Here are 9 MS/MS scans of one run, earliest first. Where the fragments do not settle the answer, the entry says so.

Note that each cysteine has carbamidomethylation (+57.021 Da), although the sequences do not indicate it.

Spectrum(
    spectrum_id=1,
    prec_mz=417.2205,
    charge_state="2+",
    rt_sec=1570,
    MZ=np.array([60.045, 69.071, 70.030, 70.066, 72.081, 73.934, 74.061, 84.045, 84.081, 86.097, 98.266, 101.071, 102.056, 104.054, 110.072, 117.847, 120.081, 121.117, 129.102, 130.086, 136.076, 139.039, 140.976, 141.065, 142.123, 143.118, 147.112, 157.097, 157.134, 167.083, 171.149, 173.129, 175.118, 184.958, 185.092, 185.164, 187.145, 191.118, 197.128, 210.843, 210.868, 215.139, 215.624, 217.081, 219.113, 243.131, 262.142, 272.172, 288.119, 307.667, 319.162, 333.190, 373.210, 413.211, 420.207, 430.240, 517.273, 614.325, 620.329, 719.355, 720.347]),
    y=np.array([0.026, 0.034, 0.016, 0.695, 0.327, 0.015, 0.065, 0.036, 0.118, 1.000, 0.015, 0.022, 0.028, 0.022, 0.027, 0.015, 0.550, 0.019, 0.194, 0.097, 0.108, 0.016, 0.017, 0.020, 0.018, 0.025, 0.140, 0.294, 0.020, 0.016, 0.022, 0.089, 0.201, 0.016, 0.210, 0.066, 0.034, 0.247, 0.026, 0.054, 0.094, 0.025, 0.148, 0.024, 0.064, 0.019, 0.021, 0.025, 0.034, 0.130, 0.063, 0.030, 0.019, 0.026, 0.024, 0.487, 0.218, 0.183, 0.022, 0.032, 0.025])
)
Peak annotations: nothing assigned
Possible sequences: unknown
Observed mass: 832.426 Da

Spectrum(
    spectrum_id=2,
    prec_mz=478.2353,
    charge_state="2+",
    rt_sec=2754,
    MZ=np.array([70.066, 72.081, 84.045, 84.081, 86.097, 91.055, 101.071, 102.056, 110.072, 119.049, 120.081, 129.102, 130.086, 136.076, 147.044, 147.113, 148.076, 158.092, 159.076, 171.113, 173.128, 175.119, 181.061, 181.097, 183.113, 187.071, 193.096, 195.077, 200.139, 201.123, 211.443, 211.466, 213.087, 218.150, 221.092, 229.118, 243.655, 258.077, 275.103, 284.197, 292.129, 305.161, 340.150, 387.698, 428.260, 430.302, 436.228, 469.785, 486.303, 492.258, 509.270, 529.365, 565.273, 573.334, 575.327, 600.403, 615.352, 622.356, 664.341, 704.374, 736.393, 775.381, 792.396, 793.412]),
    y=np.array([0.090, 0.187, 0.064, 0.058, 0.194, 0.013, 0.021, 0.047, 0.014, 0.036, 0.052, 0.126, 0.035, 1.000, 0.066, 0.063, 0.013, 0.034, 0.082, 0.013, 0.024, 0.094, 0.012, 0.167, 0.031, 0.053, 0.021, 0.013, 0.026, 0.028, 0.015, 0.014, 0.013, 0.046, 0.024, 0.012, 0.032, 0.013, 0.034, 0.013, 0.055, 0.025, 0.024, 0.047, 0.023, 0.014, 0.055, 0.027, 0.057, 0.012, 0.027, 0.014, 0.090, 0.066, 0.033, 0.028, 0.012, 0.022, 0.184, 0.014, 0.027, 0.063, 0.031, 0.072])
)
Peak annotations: 175.119: y1+, 436.228: y3+, 565.273: y4+, 664.341: y5+, 792.396: y6+, 292.129: b2+, 158.092: y1-NH3+, 305.161: y2-NH3+, 387.698: y6-H2O++, 275.103: b2-NH3+, 201.123: internal VE-CO, 229.118: internal VE, 72.081: imm. V, 84.045: imm. E-H2O, 101.071: imm. Q, 102.056: imm. E, 120.081: imm. F, 136.076: imm. Y
Possible sequences:
- YQVENFR (0.85)
Formula: C43H62N12O13; Monoisotopic mass: 954.4559 Da; Observed mass: 954.456 Da

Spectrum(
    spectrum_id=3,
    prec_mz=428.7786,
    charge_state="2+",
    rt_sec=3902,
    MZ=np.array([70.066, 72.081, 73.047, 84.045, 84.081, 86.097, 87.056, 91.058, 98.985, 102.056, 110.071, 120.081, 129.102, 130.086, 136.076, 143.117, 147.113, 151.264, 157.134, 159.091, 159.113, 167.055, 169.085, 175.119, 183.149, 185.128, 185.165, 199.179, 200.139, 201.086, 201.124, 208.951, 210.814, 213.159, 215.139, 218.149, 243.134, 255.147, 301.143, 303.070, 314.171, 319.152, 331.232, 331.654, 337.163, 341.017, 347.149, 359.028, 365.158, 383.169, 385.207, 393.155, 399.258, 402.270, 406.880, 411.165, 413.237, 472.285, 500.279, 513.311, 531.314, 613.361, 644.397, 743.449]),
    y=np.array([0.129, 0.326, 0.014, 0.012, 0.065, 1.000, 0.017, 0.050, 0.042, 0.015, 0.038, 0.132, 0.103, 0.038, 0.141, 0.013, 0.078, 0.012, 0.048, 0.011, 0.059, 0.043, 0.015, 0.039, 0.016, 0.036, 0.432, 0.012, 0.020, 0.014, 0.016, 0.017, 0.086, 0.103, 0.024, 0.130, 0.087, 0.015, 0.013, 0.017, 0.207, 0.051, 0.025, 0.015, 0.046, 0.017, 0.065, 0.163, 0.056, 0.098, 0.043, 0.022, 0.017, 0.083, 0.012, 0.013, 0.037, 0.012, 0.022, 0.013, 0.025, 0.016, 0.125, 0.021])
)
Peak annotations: 147.113: y1+, 218.149: y2+, 331.232: y3+, 402.270: y4+, 531.314: y5+, 644.397: y6+, 213.159: b2+, 129.102: y1-H2O+, 130.086: y1-NH3+, 200.139: y2-H2O+, 201.124: y2-NH3+, 185.165: a2+, 157.134: internal AI-CO, 185.128: internal AI, 201.086: internal EA, 215.139: internal LE-CO, 243.134: internal LE, 314.171: internal LEA, 385.207: internal EAIA, 413.237: internal VLEA, 72.081: imm. V, 84.045: imm. E-H2O, 84.081: imm. K-NH3, 86.097: imm. L/I, 102.056: imm. E
Possible sequences:
- LVLEAIAK (0.95)
Formula: C40H73N9O11; Monoisotopic mass: 855.5430 Da; Observed mass: 855.543 Da

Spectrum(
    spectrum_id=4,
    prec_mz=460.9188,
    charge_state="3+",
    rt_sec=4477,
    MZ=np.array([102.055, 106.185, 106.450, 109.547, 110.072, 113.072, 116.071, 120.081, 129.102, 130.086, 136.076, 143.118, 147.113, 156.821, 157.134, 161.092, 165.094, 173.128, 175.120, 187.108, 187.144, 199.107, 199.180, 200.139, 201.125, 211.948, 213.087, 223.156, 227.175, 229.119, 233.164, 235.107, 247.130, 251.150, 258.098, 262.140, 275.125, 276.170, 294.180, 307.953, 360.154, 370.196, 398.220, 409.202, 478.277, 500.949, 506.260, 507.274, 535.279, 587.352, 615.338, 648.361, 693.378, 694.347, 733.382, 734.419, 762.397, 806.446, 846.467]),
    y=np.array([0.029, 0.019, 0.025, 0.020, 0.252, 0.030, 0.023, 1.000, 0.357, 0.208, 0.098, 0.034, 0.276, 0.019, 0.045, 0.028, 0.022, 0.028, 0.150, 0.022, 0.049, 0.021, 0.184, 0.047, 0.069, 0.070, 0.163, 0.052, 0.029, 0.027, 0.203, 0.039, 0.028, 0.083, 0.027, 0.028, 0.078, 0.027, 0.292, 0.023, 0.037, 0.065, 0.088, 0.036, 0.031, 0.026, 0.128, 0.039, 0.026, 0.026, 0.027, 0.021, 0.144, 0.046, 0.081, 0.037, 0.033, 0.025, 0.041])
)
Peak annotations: nothing assigned
Possible sequences: no confident match
Observed mass: 1379.735 Da

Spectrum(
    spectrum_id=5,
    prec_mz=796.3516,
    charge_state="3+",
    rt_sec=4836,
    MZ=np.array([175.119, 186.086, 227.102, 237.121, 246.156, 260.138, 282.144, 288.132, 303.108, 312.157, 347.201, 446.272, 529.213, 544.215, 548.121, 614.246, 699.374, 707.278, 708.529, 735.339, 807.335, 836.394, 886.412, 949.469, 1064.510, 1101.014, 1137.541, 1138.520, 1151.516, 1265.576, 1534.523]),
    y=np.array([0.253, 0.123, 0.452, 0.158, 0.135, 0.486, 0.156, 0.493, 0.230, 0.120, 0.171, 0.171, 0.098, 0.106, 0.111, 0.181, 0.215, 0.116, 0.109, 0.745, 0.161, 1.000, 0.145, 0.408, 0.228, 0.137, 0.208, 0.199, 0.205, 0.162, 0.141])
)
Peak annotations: nothing assigned
Possible sequences: no confident match
Observed mass: 2386.033 Da

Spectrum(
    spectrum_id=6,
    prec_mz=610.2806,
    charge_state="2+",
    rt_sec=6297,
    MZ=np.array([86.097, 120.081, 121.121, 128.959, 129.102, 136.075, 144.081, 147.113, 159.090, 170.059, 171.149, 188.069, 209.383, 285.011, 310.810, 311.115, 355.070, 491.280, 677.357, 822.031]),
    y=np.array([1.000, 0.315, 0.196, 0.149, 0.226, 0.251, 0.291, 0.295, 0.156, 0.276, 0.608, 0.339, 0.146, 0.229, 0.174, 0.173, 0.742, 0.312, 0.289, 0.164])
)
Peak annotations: nothing assigned
Possible sequences: unidentified
Observed mass: 1218.547 Da

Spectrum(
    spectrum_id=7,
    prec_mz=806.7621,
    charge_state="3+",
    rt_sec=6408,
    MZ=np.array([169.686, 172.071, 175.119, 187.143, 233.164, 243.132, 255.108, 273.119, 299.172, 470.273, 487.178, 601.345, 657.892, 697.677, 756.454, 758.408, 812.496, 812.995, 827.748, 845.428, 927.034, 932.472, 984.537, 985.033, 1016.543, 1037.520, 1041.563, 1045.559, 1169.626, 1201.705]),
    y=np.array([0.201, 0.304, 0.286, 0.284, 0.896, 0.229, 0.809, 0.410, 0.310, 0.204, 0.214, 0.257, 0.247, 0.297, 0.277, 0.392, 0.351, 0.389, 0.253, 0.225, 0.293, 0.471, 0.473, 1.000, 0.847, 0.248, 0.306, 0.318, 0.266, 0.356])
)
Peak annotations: nothing assigned
Possible sequences: not identified
Observed mass: 2417.264 Da

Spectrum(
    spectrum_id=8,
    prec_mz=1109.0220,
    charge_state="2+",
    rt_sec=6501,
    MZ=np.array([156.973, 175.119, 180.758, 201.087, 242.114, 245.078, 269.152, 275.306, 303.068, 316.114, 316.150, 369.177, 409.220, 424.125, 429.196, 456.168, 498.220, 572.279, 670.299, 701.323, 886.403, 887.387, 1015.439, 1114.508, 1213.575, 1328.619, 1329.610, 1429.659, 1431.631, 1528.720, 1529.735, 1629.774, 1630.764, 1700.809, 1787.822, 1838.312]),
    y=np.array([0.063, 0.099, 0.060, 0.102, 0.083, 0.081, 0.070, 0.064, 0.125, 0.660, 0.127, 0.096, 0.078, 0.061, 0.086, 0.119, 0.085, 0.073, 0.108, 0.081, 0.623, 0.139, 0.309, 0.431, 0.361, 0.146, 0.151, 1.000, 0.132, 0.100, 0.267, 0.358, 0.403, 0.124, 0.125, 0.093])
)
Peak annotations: nothing assigned
Possible sequences: not identified
Observed mass: 2216.029 Da

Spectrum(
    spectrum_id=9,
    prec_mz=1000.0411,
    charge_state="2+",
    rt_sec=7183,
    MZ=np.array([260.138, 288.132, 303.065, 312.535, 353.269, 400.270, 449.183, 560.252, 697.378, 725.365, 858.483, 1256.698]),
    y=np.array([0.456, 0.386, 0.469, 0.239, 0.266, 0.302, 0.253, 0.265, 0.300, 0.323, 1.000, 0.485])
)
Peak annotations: 858.483: y8+, 1256.698: y12+, 288.132: b2+, 725.365: b6-H2O+, 260.138: a2+
Possible sequences:
- TWLDNLGLEVPTTLGELK (0.60)
Observed mass: 1998.068 Da

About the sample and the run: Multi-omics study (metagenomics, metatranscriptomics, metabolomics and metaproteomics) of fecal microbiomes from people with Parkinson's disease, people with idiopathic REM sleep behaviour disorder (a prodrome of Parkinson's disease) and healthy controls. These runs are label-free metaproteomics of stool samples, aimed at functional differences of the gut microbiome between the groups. Experimental condition: organism: human gut metagenome; material: feces. The protein sample was treated with trypsin for digestion. Instrument = Q Exactive HF.